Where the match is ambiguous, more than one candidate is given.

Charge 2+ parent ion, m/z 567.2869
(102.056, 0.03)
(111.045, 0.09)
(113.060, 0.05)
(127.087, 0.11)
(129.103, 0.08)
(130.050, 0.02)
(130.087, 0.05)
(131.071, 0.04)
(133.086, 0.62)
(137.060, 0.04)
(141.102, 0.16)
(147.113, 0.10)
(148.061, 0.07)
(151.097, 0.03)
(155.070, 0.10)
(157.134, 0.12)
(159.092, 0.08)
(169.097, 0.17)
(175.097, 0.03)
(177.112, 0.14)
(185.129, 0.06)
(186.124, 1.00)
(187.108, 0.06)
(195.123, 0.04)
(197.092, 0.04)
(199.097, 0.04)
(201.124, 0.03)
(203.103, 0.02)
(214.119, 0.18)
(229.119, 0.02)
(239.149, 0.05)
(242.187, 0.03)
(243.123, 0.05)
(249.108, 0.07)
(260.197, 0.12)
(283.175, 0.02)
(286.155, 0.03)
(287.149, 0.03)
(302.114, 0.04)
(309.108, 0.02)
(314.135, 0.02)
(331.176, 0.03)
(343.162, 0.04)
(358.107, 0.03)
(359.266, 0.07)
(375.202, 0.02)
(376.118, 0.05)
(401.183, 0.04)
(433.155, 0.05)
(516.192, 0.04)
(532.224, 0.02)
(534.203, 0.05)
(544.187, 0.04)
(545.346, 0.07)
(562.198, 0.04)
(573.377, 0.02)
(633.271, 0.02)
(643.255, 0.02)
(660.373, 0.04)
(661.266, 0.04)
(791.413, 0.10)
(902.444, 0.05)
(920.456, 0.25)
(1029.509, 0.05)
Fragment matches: 147.113: y1 | 260.197: y2 | 359.266: y3 | 545.346: y4 | 660.373: y5 | 791.413: y6 | 920.456: y7 | 214.119: b2 | 343.162: b3 | 129.103: y1-H2O | 130.087: y1-NH3 | 242.187: y2-H2O | 902.444: y7-H2O | 197.092: b2-NH3 | 186.124: a2 | 201.124: internal VE-CO | 229.119: internal VE | 286.155: internal WV | 302.114: internal DW | 358.107: internal EMD-H2O | 376.118: internal EMD | 401.183: internal DWV | 433.155: internal MDW | 532.224: internal MDWV | 562.198: internal EMDW | 102.056: E immonium | 159.092: W immonium
Hits:
* NVEMDWVLK - 99%
Modifications: none
Theoretical neutral mass: 1132.5587 Da
Error: +0.5 ppm
Observed mass: 1132.559 Da
Residues whose order the peaks leave open: N1-V2

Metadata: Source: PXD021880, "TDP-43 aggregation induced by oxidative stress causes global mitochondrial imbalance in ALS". Sample organism: Mus musculus. The digest was prepared with trypsin. Instrument = Q Exactive HF. These are deconvoluted peaks, so an ion of higher charge, the precursor included, can appear at its 1+ m/z.